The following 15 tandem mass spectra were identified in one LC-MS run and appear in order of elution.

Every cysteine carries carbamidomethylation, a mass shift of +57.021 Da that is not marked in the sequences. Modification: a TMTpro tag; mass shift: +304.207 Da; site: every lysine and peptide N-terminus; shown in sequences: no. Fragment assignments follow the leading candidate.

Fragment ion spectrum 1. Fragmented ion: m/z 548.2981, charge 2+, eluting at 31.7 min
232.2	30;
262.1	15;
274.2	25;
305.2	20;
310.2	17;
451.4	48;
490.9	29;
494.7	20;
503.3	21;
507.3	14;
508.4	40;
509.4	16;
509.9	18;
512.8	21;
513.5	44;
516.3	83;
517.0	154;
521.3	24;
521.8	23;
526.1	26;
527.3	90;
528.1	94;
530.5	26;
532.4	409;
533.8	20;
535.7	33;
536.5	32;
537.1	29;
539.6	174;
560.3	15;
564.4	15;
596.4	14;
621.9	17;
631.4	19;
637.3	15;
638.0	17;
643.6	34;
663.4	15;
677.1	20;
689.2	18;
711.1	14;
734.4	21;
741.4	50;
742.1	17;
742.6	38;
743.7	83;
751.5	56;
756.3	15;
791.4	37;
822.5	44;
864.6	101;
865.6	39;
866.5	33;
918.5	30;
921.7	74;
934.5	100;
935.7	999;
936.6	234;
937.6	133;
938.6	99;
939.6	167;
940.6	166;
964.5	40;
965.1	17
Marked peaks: 232.2 y_2 +GR, 751.5 b_4, 864.6 b_5 +I, 921.7 b_6 +G, 734.4 b_4-NH3, 508.4 a_2, 539.6 p-H2O(2+), 865.6 b_5 M+1
Putative peptide: CATNIGR
Conf.: probable
Monoisotopic mass: 1094.5827 Da | Precursor mass error: -1.0 ppm | Neutral mass: 1094.582 Da

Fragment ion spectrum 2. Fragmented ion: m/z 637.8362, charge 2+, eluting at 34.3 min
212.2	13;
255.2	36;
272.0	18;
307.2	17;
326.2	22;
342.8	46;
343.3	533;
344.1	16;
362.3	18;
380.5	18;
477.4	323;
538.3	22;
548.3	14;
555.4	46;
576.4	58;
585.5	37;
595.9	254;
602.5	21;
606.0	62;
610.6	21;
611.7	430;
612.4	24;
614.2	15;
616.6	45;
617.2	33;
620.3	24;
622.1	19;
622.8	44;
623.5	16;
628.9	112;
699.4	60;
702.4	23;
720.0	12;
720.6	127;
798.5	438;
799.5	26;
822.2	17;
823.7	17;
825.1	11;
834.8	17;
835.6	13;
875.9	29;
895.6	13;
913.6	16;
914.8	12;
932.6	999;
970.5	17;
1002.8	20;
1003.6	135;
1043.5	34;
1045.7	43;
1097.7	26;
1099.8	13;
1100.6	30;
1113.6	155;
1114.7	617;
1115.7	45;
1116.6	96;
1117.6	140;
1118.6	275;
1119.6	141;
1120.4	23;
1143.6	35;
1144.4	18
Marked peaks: 343.3 y_3 +APR, 555.4 y_5 +PD, 699.4 y_7 +GS, 798.5 y_8 +V, 477.4 b_2 +GD, 576.4 b_3 +V, 720.6 b_5 +GS, 932.6 b_7 +PD, 1003.6 b_8 +A, 1100.6 b_9 +P, 255.2 y_2-NH3, 326.2 y_3-NH3, 538.3 y_5-NH3, 702.4 b_5-H2O, 628.9 p-H2O(2+)
Putative peptide: GDVGSPDAPR
Conf.: secure
Monoisotopic mass: 1273.6587 Da | Precursor mass error: -0.7 ppm | Neutral mass: 1273.658 Da

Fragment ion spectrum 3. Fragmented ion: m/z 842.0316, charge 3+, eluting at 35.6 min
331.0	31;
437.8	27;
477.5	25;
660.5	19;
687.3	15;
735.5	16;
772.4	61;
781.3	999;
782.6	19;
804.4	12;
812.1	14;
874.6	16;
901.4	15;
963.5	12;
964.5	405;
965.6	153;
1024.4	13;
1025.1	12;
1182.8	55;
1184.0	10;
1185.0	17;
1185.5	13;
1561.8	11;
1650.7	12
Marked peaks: 660.5 y_5, 331.0 y_5(2+), 874.6 y_7 +VD, 437.8 y_7(2+), 781.3 y_13(2+), 477.5 b_2 +GD, 964.5 b_6, 1650.7 b_12, 965.6 b_6 M+1
Putative peptide: GDQEDDPGCQEDVDEAERR
Conf.: probable
Monoisotopic mass: 2523.0740 Da | Precursor mass error: -0.4 ppm | Neutral mass: 2523.073 Da

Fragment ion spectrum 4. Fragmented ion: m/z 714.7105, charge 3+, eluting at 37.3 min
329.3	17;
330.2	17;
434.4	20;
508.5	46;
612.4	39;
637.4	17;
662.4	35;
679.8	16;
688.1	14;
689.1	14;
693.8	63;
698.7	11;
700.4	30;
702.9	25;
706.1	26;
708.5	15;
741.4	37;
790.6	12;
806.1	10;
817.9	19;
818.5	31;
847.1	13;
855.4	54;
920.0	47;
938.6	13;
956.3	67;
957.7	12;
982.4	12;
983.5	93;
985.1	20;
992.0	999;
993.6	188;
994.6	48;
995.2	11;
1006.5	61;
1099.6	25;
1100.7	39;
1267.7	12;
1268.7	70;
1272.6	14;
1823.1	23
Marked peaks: 508.5 y_2 +GK, 938.6 y_6, 612.4 y_8(2+) +RE, 741.4 y_10(2+) +QE, 855.4 y_12(2+) +VE, 662.4 b_3 +EVE, 790.6 b_4 +Q
Putative peptide: EVEQERETEAEGK
Conf.: probable
Monoisotopic mass: 2141.1097 Da | Precursor mass error: -0.0 ppm | Neutral mass: 2141.110 Da

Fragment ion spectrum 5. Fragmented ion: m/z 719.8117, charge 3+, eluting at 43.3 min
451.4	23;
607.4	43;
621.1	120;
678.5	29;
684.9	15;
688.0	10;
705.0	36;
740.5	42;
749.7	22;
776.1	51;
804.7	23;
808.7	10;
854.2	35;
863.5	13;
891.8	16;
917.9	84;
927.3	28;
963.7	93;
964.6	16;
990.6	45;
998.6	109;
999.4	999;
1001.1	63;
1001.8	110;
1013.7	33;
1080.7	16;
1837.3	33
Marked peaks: 451.4 y_1 +K, 607.4 y_3 +GV, 678.5 y_4 +A, 749.7 y_5 +A, 917.9 y_7 +PA, 808.7 b_2 +AK, 621.1 b_3(2+) +K, 705.0 b_5(2+) +PA, 740.5 b_6(2+) +A, 776.1 b_7(2+) +A, 804.7 b_8(2+) +G, 854.2 b_9(2+) +V
Putative peptide: AKKPAAAGVK
Conf.: secure
Monoisotopic mass: 2156.4151 Da | Precursor mass error: -0.9 ppm | Neutral mass: 2156.413 Da

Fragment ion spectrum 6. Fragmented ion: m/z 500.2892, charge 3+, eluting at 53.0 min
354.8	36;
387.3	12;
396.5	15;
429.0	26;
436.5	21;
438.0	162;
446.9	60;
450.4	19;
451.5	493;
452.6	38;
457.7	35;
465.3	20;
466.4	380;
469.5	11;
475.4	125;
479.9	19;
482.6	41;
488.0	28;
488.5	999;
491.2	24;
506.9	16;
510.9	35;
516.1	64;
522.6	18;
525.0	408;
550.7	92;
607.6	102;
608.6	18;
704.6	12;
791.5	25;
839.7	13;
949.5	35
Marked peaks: 451.5 y_1 +K, 550.7 y_2 +V, 607.6 y_3 +G, 354.8 y_4(2+) +T, 436.5 b_1 +M, 791.5 b_5, 446.9 b_6(2+) +T, 949.5 b_7 +G, 525.0 b_8(2+) +V, 438.0 b_6-H2O(2+), 466.4 b_7-H2O(2+), 516.1 b_8-H2O(2+), 452.6 y_1 M+1, 608.6 y_3 M+1
Putative peptide: MPNGSTGVK
Conf.: secure
Monoisotopic mass: 1497.8470 Da | Precursor mass error: -0.8 ppm | Neutral mass: 1497.846 Da

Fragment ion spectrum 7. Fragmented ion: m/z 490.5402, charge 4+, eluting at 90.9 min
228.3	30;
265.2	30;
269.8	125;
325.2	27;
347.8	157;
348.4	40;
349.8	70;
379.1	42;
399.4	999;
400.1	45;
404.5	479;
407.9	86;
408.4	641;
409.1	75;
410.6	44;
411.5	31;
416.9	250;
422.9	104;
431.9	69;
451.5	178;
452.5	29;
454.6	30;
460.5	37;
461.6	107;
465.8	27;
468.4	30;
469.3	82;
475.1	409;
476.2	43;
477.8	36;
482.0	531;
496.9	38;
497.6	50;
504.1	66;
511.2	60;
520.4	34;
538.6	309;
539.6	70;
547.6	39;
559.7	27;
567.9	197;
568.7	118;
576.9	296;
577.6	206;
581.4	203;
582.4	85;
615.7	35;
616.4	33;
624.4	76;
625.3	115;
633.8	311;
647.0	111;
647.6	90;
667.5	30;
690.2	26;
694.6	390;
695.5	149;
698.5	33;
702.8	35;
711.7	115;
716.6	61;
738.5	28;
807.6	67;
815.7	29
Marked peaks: 451.5 y_1 +K, 538.6 y_2 +S, 269.8 y_2(2+), 667.5 y_3 +E, 738.5 y_4 +A, 576.9 y_8(2+), 633.8 y_9(2+) +L, 690.2 y_10(2+) +I, 468.4 b_1 +Y, 581.4 b_2 +L, 694.6 b_3 +I, 807.6 b_4 +L, 404.5 b_4(2+), 461.6 b_5(2+) +N, 647.0 b_9(2+), 711.7 b_10(2+) +E, 452.5 y_1 M+1, 539.6 y_2 M+1, 582.4 b_2 M+1, 695.5 b_3 M+1
Putative peptide: YLILNATQAESK
Conf.: secure
Monoisotopic mass: 1958.1334 Da | Precursor mass error: -0.9 ppm | Neutral mass: 1958.132 Da

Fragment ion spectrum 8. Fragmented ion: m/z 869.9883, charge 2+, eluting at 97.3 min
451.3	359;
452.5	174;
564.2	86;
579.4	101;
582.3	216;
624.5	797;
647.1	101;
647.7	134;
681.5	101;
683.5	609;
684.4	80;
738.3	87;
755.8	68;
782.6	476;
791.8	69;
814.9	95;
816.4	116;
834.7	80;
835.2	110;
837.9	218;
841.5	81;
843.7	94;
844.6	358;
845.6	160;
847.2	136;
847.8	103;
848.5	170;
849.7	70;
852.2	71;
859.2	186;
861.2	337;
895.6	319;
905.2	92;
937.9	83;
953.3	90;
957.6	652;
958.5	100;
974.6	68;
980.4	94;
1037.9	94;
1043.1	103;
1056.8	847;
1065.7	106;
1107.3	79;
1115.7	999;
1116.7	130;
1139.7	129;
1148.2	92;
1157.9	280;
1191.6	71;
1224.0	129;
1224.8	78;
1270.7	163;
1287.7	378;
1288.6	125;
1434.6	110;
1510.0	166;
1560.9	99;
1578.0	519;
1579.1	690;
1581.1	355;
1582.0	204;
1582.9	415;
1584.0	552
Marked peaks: 451.3 y_1 +K, 582.3 y_2 +M, 683.5 y_3 +T, 782.6 y_4 +V, 895.6 y_5 +I, 1115.7 y_7 +GY, 1287.7 y_9 +GD, 624.5 b_3 +FGD, 681.5 b_4 +G, 844.6 b_5 +Y, 957.6 b_6 +I, 1056.8 b_7 +V, 1157.9 b_8 +T, 1139.7 b_8-H2O, 1270.7 b_9-H2O or y_9-NH3, 861.2 p-H2O(2+), 684.4 y_3 M+1, 845.6 b_5 M+1, 958.5 b_6 M+1, 1116.7 y_7 M+1
Putative peptide: FGDGYIVTMK
Conf.: secure
Monoisotopic mass: 1737.9621 Da | Precursor mass error: -0.0 ppm | Neutral mass: 1737.962 Da

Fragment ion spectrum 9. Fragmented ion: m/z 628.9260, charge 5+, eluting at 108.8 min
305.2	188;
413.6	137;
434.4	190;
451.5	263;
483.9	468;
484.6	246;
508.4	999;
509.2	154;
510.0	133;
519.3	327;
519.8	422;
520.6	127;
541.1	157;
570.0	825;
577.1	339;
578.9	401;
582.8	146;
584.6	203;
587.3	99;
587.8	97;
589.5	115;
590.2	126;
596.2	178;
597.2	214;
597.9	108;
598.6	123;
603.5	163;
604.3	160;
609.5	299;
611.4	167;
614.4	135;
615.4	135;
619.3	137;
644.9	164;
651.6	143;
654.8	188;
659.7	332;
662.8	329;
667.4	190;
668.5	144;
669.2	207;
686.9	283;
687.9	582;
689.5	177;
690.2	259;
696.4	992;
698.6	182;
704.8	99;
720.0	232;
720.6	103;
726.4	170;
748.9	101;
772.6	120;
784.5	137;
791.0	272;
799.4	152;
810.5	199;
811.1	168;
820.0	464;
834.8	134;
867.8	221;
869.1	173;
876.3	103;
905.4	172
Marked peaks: 451.5 y_1 +K, 508.4 y_2 +G, 609.5 y_3 +T, 772.6 y_4 +Y, 651.6 b_3 +QAF, 791.0 b_13(2+), 876.3 b_15(2+) +GL, 509.2 y_2 M+1
Putative peptide: QAFTDVATGSLGQGLGAACGMAYTGK
Conf.: probable
Monoisotopic mass: 3139.5928 Da | Precursor mass error: +0.3 ppm | Neutral mass: 3139.594 Da

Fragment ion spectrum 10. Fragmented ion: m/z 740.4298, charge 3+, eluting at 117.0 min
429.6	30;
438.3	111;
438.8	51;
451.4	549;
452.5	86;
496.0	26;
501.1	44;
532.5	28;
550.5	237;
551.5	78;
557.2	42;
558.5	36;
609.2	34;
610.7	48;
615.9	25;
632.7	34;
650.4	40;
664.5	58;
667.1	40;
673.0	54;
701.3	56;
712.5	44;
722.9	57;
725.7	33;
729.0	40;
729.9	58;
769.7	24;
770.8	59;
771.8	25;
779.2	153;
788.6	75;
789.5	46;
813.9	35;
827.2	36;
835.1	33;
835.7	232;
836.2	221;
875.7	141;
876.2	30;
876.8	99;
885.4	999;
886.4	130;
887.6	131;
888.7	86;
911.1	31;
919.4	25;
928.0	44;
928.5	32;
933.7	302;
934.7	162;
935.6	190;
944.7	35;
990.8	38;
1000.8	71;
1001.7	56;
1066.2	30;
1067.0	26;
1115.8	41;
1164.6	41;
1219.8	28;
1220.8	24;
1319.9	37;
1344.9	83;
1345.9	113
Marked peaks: 451.4 y_1 +K, 550.5 y_2 +V, 875.7 y_5 +PDL, 438.3 y_5(2+), 990.8 y_6 +D, 1219.8 y_8 +ND, 610.7 y_8(2+), 667.1 y_9(2+) +L, 788.6 b_5, 887.6 b_6 +V, 1000.8 b_7 +L, 501.1 b_7(2+), 1344.9 b_10 +NDD, 673.0 b_10(2+), 779.2 b_12(2+) +PD, 835.7 b_13(2+) +L, 885.4 b_14(2+) +V, 532.5 y_2-H2O, 452.5 y_1 M+1, 551.5 y_2 M+1, 789.5 b_5 M+1, 888.7 b_6 M+1, 1001.7 b_7 M+1, 1220.8 y_8 M+1
Putative peptide: LAGLEVLNDDPDLVK
Conf.: secure
Monoisotopic mass: 2218.2706 Da | Precursor mass error: -1.4 ppm | Neutral mass: 2218.268 Da

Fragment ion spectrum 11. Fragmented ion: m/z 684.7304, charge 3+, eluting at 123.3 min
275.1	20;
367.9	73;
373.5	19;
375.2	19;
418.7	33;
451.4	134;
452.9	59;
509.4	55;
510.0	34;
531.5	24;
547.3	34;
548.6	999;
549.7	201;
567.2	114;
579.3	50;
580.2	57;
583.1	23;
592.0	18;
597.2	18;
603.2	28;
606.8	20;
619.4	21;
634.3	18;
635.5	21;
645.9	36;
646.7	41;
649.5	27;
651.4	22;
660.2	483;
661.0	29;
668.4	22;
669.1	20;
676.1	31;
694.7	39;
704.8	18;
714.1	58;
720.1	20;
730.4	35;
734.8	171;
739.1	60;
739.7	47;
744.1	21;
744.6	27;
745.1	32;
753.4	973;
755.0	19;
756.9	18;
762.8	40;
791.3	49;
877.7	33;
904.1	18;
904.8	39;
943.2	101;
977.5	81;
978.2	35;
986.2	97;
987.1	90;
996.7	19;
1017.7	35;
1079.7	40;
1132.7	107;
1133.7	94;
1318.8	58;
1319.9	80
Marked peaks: 451.4 y_1 +K, 548.6 y_2 +P, 367.9 y_3(2+) +W, 452.9 b_6(2+), 1017.7 b_7 +L, 1132.7 b_8 +D, 567.2 b_8(2+), 1318.8 b_9 +W, 660.2 b_9(2+), 753.4 b_10(2+) +W, 744.1 b_10-H2O(2+), 549.7 y_2 M+1, 1133.7 b_8 M+1
Putative peptide: IITNSALDWWPK
Conf.: secure
Monoisotopic mass: 2051.1701 Da | Precursor mass error: -0.4 ppm | Neutral mass: 2051.169 Da

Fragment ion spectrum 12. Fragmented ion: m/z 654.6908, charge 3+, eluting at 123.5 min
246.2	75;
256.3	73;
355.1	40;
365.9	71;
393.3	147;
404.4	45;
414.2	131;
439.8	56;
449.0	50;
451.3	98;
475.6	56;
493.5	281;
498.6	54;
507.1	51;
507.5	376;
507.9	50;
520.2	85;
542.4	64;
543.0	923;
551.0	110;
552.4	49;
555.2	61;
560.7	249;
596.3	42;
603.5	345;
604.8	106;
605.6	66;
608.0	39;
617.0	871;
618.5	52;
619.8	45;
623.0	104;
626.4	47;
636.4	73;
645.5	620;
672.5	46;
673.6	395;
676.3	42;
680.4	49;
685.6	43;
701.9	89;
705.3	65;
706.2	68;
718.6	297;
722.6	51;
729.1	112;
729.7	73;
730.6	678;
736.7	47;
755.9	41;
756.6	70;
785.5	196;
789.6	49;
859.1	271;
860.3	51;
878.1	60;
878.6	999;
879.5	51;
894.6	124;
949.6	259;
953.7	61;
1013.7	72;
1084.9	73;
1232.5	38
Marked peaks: 246.2 y_2 +AR, 393.3 y_3 +F, 603.5 y_5 +PI, 718.6 y_6 +D, 878.6 y_7 +C, 439.8 y_7(2+), 949.6 y_8 +A, 475.6 y_8(2+), 617.0 y_10(2+) +PW, 645.5 y_11(2+) +G, 701.9 y_12(2+) +L, 404.4 b_1 +V, 673.6 b_4 +GVL, 730.6 b_5 +G, 1013.7 b_7 +PW, 507.5 b_7(2+), 1084.9 b_8 +A, 543.0 b_8(2+), 623.0 b_9(2+) +C, 729.1 b_11(2+) +DP, 785.5 b_12(2+) +I, 859.1 b_13(2+) +F, 894.6 b_14(2+) +A, 879.5 y_7 M+1
Putative peptide: VGVLGPWACDPIFAR
Conf.: secure
Monoisotopic mass: 1961.0518 Da | Precursor mass error: -0.6 ppm | Neutral mass: 1961.051 Da

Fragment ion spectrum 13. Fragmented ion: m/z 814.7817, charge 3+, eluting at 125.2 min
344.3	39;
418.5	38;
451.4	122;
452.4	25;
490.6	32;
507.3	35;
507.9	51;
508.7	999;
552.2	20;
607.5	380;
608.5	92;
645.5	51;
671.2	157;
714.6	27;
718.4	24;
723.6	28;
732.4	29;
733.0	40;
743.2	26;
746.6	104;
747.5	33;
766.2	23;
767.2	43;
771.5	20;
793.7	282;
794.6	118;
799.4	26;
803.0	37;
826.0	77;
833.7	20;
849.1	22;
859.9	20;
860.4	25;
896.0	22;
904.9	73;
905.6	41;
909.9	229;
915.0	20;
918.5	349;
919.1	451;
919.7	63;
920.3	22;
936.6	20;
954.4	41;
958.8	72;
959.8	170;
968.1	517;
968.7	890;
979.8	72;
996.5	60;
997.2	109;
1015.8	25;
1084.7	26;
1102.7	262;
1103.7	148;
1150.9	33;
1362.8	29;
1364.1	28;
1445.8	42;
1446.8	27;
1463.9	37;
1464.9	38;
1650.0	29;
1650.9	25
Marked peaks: 451.4 y_1 +K, 508.7 y_2 +G, 607.5 y_3 +V, 793.7 y_4 +W, 979.8 y_5 +W, 671.2 y_8(2+) +PYT, 714.6 y_9(2+) +S, 743.2 y_10(2+) +G, 849.1 y_12(2+) +PD, 418.5 b_1 +L, 645.5 b_3 +LN, 746.6 b_4 +T, 958.8 b_6 +PD, 1015.8 b_7 +G, 1102.7 b_8 +S, 1362.8 b_10 +PY, 1463.9 b_11 +T, 732.4 b_11(2+), 1650.0 b_12 +W, 918.5 b_13(2+) +W, 968.1 b_14(2+) +V, 1084.7 b_8-H2O, 1445.8 b_11-H2O, 723.6 b_11-H2O(2+), 909.9 b_13-H2O(2+), 452.4 y_1 M+1, 608.5 y_3 M+1, 747.5 b_4 M+1, 794.6 y_4 M+1, 1103.7 b_8 M+1, 1446.8 b_11-H2O M+1, 1464.9 b_11 M+1, 1650.9 b_12 M+1
Putative peptide: LLNTPDGSPYTWWVGK
Conf.: secure
Monoisotopic mass: 2441.3240 Da | Precursor mass error: -0.3 ppm | Neutral mass: 2441.323 Da

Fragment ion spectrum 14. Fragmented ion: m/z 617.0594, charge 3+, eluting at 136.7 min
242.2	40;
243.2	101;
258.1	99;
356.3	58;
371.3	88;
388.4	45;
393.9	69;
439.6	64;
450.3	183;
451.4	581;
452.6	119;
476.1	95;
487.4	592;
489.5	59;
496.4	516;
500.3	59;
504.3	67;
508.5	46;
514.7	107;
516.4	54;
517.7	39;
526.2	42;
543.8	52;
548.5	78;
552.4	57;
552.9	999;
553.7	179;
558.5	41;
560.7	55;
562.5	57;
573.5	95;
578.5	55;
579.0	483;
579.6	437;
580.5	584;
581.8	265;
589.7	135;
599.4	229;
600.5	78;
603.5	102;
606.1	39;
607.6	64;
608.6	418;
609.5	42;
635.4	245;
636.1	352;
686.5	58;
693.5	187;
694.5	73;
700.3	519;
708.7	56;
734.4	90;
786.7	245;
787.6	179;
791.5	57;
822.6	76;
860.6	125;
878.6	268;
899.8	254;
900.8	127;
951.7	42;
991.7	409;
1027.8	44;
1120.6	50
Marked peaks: 451.4 y_1 +K, 580.5 y_2 +E, 693.5 y_3 +L, 822.6 y_4 +E, 476.1 y_5(2+) +Q, 581.8 y_7(2+) +VI, 786.7 b_5, 393.9 b_5(2+), 899.8 b_6 +I, 450.3 b_6(2+), 1027.8 b_7 +Q, 514.7 b_7(2+), 579.0 b_8(2+) +E, 635.4 b_9(2+) +L, 700.3 b_10(2+) +E, 562.5 y_2-H2O, 489.5 a_2, 452.6 y_1 M+1, 694.5 y_3 M+1, 900.8 b_6 M+1
Putative peptide: VLLGVIQELEK
Conf.: secure
Monoisotopic mass: 1848.1581 Da | Precursor mass error: -1.0 ppm | Neutral mass: 1848.156 Da

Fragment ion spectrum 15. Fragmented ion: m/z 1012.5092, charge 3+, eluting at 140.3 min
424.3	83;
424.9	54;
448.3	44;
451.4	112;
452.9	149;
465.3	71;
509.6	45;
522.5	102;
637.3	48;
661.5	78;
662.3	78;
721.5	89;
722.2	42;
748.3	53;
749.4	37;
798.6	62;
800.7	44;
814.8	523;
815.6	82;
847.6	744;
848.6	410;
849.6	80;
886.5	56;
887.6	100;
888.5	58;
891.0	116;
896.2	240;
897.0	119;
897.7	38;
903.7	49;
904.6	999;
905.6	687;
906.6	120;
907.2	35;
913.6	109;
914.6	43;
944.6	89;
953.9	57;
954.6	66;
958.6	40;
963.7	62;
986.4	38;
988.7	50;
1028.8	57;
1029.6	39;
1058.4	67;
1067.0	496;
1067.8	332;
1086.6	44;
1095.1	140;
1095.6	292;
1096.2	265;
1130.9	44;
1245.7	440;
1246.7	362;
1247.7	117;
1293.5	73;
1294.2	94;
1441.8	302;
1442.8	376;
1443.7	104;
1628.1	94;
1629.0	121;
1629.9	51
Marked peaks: 451.4 y_1 +K, 522.5 y_2 +A, 847.6 y_5 +PLD, 424.3 y_5(2+), 904.6 y_6 +G, 452.9 y_6(2+), 509.6 y_7(2+) +I, 1130.9 y_8 +I, 465.3 b_1 +C, 913.6 b_5, 1245.7 b_8 +DGC, 1441.8 b_10 +PV, 721.5 b_10(2+), 814.8 b_11(2+) +W, 1067.0 b_15(2+), 1095.1 b_16(2+) +G, 1293.5 b_20(2+), 944.6 b_13-H2O(2+), 896.2 y_13(2+) or b_12(2+), 848.6 y_5 M+1, 905.6 y_6 M+1, 914.6 b_5 M+1, 1246.7 b_8 M+1
Putative peptide: CGYDLDGCPVWYDIIGPLDAK
Conf.: secure
Monoisotopic mass: 3034.5066 Da | Precursor mass error: -0.3 ppm | Neutral mass: 3034.506 Da

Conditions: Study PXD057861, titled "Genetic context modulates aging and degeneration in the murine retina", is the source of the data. The biological material was derived from Mus musculus. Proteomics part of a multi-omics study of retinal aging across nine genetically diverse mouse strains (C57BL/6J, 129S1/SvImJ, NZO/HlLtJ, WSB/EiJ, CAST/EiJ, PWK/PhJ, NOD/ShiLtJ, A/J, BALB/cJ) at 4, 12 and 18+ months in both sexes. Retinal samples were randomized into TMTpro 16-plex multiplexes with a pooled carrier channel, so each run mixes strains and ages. Digestion: trypsin. Which instrument and fragmentation? Orbitrap Eclipse and CID. The fragment scans are low resolution (about ±0.5 m/z).